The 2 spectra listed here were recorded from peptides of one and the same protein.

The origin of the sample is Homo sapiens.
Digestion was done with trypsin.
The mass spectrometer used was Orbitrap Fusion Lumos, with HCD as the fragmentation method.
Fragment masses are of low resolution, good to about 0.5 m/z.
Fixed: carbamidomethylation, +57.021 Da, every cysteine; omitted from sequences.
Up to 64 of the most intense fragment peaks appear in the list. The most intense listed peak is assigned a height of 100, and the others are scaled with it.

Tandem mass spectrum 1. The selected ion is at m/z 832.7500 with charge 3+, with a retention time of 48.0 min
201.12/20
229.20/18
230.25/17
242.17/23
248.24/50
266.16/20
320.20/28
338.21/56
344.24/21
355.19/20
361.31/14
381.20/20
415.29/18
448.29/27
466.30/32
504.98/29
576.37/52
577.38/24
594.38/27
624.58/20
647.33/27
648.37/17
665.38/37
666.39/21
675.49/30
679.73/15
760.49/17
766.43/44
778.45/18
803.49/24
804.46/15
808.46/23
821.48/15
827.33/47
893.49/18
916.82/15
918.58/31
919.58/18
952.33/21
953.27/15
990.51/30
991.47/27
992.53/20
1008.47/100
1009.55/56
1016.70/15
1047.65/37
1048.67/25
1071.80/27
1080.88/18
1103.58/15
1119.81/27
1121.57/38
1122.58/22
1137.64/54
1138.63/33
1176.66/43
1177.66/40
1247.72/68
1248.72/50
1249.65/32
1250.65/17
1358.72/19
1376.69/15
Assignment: EAHQQALDDLQAEEDKVNTLTK
Certainty: 99%
Assignments:
| m/z | ion |
|---|---|
| 248.24 | y2 |
| 361.31 | y3 |
| 576.37 | y5 |
| 675.49 | y6 |
| 803.49 | y7 |
| 918.58 | y8 |
| 1047.65 | y9 |
| 1176.66 | y10 |
| 1247.72 | y11 |
| 624.58 | y11^2 |
| 916.82 | y16^2 |
| 766.43 | y20^3 |
| 201.12 | b2 |
| 338.21 | b3 |
| 466.30 | b4 |
| 594.38 | b5 |
| 665.38 | b6 |
| 778.45 | b7 |
| 893.49 | b8 |
| 1008.47 | b9 |
| 504.98 | b9^2 |
| 1121.57 | b10 |
| 344.24 | y3-NH3 |
| 1358.72 | y12-NH3 |
| 320.20 | b3-H2O |
| 448.29 | b4-H2O |
| 647.33 | b6-H2O |
| 990.51 | b9-H2O |
| 1103.58 | b10-H2O |
| 952.33 | y17^2 or b17-H2O^2 |
| 577.38 | y5+i |
| 666.39 | b6+i |
| 804.46 | y7+i |
| 919.58 | y8+i |
| 1009.55 | b9+i |
| 1048.67 | y9+i |
| 1122.58 | b10+i |
| 1177.66 | y10+i |
| 1248.72 | y11+i |

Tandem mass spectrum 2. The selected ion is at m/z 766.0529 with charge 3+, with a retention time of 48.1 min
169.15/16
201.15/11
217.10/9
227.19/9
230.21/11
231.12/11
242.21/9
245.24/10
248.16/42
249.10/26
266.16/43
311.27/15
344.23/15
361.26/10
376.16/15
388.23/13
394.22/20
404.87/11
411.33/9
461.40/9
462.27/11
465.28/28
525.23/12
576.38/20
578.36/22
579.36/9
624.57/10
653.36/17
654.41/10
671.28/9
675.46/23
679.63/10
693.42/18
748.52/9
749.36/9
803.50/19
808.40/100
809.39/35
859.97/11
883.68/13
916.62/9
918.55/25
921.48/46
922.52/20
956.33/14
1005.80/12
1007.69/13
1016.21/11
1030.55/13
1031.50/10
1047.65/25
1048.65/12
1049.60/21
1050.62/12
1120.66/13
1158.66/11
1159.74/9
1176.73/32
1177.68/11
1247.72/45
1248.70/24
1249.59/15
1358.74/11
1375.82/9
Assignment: HQQALDDLQAEEDKVNTLTK
Certainty: 99%
Assignments:
| m/z | ion |
|---|---|
| 248.16 | y2 |
| 361.26 | y3 |
| 462.27 | y4 |
| 576.38 | y5 |
| 675.46 | y6 |
| 803.50 | y7 |
| 918.55 | y8 |
| 1047.65 | y9 |
| 1176.73 | y10 |
| 1247.72 | y11 |
| 624.57 | y11^2 |
| 1375.82 | y12 |
| 859.97 | y15^2 |
| 916.62 | y16^2 |
| 266.16 | b2 |
| 394.22 | b3 |
| 465.28 | b4 |
| 578.36 | b5 |
| 693.42 | b6 |
| 808.40 | b7 |
| 404.87 | b7^2 |
| 921.48 | b8 |
| 461.40 | b8^2 |
| 1049.60 | b9 |
| 525.23 | b9^2 |
| 1120.66 | b10 |
| 230.21 | y2-H2O |
| 344.23 | y3-NH3 |
| 1030.55 | y9-NH3 |
| 1158.66 | y10-H2O |
| 1358.74 | y12-NH3 |
| 376.16 | b3-H2O |
| 1016.21 | y18^2 or b18-H2O^2 |
| 579.36 | b5+i |
| 809.39 | b7+i |
| 922.52 | b8+i |
| 1048.65 | y9+i |
| 1050.62 | b9+i |
| 1159.74 | y10-H2O+i |
| 1177.68 | y10+i |
| 1248.70 | y11+i |

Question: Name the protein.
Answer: Myosin-7 (MYH7, P12883).